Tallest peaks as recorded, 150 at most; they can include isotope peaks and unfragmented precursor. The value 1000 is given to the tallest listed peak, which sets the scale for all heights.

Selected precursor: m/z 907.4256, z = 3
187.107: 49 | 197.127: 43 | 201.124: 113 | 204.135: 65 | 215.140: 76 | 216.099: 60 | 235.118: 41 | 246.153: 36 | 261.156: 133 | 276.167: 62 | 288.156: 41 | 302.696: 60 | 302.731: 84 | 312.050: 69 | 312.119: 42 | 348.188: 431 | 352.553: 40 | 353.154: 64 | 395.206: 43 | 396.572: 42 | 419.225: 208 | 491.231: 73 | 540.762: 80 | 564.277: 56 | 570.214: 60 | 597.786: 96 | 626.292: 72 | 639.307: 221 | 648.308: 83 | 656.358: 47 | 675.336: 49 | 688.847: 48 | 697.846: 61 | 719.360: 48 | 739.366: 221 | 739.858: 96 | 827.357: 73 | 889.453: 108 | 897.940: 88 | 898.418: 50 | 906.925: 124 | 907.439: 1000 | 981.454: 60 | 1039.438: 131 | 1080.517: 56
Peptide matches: {"TNHIGHTGYVNTVTVSPDGSLC(+47.98)ASGGK": "good, 90%"}
Precursor mass error: +1.5 ppm
Protein: Small ribosomal subunit protein RACK1 (rack-1, Q21215)
Location: 192-218
Peak assignments:
ion	m/z
y2-17	187.107
internal TV	201.124
y2	204.135
b2	216.099
y3	261.156
internal TVS	288.156
y4	348.188
b3	353.154
y5	419.225
b9^2+	491.231
b10^2+	540.762
y6	570.214
b11^2+	597.786
b12-18^2+	639.307
b12^2+	648.308
b13-18^2+	688.847
b13^2+	697.846
b14-18^2+	739.366
b14-17^2+	739.858
y9	827.357
b9	981.454
y11	1039.438
b10	1080.517

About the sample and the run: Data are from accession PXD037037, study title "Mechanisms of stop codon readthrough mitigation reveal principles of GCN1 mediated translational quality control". The study's record names Caenorhabditis elegans and Homo sapiens. Proteins were proteolysed with trypsin. Instrument = Q Exactive HF; fragmentation = HCD.